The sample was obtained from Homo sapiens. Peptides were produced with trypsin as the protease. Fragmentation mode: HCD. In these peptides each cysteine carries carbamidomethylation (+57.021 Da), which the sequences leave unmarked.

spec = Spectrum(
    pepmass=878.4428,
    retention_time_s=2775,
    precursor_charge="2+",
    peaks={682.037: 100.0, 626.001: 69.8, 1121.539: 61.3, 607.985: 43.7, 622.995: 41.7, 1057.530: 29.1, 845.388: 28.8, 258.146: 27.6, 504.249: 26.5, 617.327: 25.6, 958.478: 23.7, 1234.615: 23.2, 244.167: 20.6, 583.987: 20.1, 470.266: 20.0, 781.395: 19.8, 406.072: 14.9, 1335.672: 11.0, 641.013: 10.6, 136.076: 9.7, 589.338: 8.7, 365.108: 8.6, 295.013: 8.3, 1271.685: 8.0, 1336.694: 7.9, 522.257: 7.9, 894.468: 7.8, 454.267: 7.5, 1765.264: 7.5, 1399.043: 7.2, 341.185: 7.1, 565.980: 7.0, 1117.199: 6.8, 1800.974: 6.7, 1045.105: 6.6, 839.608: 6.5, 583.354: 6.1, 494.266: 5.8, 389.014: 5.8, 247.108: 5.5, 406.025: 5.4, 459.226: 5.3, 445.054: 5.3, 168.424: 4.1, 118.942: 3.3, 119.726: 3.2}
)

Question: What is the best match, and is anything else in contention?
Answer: SGIYTIYINNM[Oxidation]PEPK
Confidence: confident

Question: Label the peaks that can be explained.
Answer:
- 244.167: y2
- 470.266: y4
- 845.388: y7
- 958.478: y8
- 1121.539: y9
- 1234.615: y10
- 1335.672: y11
- 258.146: b3
- 522.257: b5
- 781.395: y7-CH4SO
- 894.468: y8-CH4SO
- 504.249: b5-H2O
- 617.327: b6-H2O
- 494.266: a5
- 136.076: immonium Y